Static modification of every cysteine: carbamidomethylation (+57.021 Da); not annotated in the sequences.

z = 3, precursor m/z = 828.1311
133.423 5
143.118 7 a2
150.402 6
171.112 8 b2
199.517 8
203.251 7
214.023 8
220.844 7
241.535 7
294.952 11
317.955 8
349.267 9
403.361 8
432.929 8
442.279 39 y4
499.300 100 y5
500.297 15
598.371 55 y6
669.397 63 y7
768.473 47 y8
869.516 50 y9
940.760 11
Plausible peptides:
1. AVEAFAKGGNLTLGGNLTVAVGPLGR [fairly high]
Calculated monoisotopic mass: 2481.3704 Da; Precursor mass error: +0.4 ppm; Residues the ladder does not order: A1-V2, E3-L17, P23-R26

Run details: Species: Homo sapiens. The protease here was trypsin. Fragmentation type: HCD.